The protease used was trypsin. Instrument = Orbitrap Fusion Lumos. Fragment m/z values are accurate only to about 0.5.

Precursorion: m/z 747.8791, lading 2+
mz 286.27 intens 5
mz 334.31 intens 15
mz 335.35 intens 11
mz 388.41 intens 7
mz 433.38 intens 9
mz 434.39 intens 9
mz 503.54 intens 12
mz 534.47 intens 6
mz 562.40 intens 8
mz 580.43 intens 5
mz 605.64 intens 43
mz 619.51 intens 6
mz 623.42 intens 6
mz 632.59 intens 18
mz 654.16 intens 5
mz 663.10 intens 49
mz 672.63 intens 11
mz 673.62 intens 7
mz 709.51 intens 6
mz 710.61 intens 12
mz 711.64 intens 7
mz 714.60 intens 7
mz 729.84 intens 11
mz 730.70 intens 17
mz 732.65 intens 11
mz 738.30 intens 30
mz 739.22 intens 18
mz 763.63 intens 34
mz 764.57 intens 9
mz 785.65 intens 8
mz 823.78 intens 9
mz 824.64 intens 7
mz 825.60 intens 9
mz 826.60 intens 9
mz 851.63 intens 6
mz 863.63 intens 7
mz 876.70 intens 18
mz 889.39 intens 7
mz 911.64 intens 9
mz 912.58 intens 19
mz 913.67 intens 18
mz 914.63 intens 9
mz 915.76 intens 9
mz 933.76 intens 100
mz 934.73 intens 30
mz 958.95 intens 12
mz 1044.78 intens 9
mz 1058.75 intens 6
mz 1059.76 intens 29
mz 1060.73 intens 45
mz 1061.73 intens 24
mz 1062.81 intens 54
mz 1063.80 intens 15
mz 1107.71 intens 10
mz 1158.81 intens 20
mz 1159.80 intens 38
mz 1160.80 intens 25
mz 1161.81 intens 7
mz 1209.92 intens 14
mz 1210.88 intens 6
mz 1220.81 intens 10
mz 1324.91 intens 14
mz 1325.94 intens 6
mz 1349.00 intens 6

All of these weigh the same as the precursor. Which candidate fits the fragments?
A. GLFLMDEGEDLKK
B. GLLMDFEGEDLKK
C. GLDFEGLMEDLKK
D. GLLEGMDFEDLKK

C. For the b and y ions, the match counts are 11 for A, 9 for B, 20 for C and 9 for D.

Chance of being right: 0.99
Fragment annotation: b3 286.27, y3 388.41, b4 433.38, y4 503.54, a5 534.47, b5 562.40, y10²⁺ 605.64, b6 619.51, y5 632.59, y11-H2O²⁺ 654.16, y11²⁺ 663.10, y12-H2O²⁺ 710.61, b7-H2O 714.60, b7 732.65, y6 763.63, y6+i 764.57, b8 863.63, y7 876.70, y8 933.76, y8+i 934.73, y9-H2O 1044.78, y9 1062.81, y9+i 1063.80, b10 1107.71, y10 1209.92, y10+i 1210.88, b11 1220.81, y11 1324.91, y11+i 1325.94, b12 1349.00